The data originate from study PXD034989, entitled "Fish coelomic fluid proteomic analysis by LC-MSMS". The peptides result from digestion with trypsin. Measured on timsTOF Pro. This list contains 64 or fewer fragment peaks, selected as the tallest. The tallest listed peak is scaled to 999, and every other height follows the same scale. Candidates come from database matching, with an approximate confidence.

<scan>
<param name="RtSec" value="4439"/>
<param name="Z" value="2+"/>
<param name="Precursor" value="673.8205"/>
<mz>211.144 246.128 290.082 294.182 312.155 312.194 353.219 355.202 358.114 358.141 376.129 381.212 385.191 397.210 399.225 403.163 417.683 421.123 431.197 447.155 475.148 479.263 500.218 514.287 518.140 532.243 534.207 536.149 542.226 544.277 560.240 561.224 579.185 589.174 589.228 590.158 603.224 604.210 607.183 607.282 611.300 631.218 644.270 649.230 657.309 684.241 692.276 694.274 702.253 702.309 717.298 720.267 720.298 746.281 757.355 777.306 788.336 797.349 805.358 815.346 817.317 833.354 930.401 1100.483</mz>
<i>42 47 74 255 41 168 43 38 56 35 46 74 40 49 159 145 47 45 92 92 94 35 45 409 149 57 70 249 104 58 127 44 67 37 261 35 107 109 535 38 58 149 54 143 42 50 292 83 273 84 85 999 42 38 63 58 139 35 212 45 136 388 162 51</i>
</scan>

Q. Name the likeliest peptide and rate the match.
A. IC[Carbamidomethyl]EMDAIPITSP
Posterior probability: 99%

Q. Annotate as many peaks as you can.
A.
- 246.128: a2
- 397.210: internal DAIP
- 399.225: y4-H2O
- 403.163: b3
- 421.123: internal C[Carbamidomethyl]EM
- 431.197: internal MDAI
- 447.155: internal EMDA
- 514.287: y5
- 534.207: b4
- 536.149: internal C[Carbamidomethyl]EMD
- 631.218: b5-H2O
- 649.230: b5
- 692.276: a6
- 702.253: b6-H2O
- 720.267: b6
- 805.358: a7
- 815.346: b7-H2O
- 833.354: b7
- 930.401: b8

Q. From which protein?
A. C-type lectin domain containing 1 (LOC115176405, A0A673W9I2, Salmo trutta), residues 229 to 240.